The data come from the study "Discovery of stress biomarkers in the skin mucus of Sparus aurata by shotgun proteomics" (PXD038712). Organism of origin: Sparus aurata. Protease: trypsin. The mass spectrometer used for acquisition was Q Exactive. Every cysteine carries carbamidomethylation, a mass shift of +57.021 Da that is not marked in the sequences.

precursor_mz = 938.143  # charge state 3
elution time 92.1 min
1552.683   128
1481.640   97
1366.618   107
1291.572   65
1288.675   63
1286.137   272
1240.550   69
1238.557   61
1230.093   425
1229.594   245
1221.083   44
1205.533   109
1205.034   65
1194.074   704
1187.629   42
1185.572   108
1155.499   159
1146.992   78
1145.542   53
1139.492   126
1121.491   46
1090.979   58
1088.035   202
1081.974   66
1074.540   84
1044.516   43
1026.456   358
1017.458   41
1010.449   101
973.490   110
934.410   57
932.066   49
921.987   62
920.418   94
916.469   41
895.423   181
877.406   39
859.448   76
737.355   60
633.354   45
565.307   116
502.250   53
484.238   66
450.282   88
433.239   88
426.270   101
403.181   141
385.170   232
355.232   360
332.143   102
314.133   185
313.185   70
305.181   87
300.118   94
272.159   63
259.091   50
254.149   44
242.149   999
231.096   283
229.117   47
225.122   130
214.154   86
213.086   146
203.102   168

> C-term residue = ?
Residue: lysine (K).

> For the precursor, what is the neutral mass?
Neutral mass: 2811.407 Da; formula: (m/z − 1.00728) × 3.

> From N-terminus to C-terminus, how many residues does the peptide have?
Number of residues: 28.

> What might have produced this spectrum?
IQIAPDSGGMPDRSVTLTGGPESIQSAK - very strong, 99%

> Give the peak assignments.
- 213.086: PD internal
- 214.154: a2
- 225.122: b2-NH3
- 242.149: b2
- 254.149: LTG-H2O internal
- 272.159: LTG internal
- 300.118: PDS internal
- 305.181: y3
- 313.185: QIA internal
- 314.133: PES internal
- 355.232: b3
- 426.270: b4
- 433.239: y4
- 633.354: y6
- 859.448: y8
- 916.469: y9
- 921.987: y18^2+
- 973.490: y10
- 1044.516: y21^2+
- 1074.540: y11
- 1088.035: y22^2+
- 1145.542: y23^2+
- 1185.572: y24-NH3^2+
- 1187.629: y12
- 1194.074: y24^2+
- 1221.083: y25-NH3^2+
- 1229.594: y25^2+
- 1230.093: y25^2+ 13C
- 1286.137: y26^2+
- 1288.675: y13

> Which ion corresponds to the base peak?
The ion observed at m/z 242.149 is b2. It represents the first 2 residues (IQ), charge 1+.

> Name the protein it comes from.
Far upstream element (FUSE) binding protein 1 (FUBP1, A0A671VBB2), residues 149 to 176.

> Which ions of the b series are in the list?
b2, b3 and b4.